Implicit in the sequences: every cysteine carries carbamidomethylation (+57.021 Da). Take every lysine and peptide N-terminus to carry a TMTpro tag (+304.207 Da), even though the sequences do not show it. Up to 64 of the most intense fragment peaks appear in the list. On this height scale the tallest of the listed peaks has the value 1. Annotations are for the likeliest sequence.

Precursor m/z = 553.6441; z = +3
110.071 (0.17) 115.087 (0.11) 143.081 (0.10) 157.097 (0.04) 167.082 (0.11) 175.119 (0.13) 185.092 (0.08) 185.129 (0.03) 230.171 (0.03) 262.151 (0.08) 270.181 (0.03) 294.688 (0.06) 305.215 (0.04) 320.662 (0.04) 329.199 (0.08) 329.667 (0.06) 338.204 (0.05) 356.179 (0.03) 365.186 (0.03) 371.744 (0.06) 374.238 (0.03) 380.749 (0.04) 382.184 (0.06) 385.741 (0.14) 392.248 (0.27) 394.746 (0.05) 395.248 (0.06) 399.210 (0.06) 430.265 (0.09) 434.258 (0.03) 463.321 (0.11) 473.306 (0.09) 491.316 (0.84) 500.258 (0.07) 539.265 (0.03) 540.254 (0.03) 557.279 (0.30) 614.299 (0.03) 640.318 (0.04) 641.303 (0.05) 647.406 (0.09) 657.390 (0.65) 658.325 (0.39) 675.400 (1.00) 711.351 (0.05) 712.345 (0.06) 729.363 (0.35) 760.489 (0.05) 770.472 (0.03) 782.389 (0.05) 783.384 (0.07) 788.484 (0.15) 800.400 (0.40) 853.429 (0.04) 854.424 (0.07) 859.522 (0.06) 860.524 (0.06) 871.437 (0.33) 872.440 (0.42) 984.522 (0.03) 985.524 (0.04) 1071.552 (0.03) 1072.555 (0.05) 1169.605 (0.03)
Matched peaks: 110.071 [immonium H], 115.087 [int AA-CO], 143.081 [int AA], 157.097 [int PS-CO], 167.082 [int PS-H2O], 175.119 [y1], 185.092 [int PS], 185.129 [int IA], 262.151 [y2], 305.215 [tag ion], 320.662 [y6-H2O++], 329.667 [y6++], 356.179 [y7-H2O++], 365.186 [y7++], 382.184 [y3-NH3], 392.248 [b1], 399.210 [y3], 463.321 [a2], 473.306 [b2-H2O], 491.316 [b2], 500.258 [y4], 539.265 [y5-H2O], 540.254 [y5-NH3], 557.279 [y5], 640.318 [y6-H2O], 641.303 [y6-NH3], 647.406 [a4], 657.390 [b4-H2O], 658.325 [y6], 675.400 [b4], 711.351 [y7-H2O], 729.363 [y7], 760.489 [a5], 770.472 [b5-H2O], 782.389 [y8-H2O], 788.484 [b5], 800.400 [y8], 853.429 [y9-H2O], 859.522 [b6], 860.524 [b6 isotope], 871.437 [y9], 984.522 [y10], 1071.552 [y11]
Potential peptides: {"SVPSIAAATGTHSR": 0.99}
PTMs: only the fixed ones | Monoisotopic mass: 1657.9072 Da | Precursor error: +2.0 ppm | Bonds covered: 13 of 13 | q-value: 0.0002 | From protein: Angiomotin-like protein 1 (AMOTL1, Q8IY63) | Location: 793-806 | Order not shown by the fragments: none

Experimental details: Origin (species): Homo sapiens. Sample conditions: material: cells. enzyme=trypsin. Method used for fragmentation: HCD.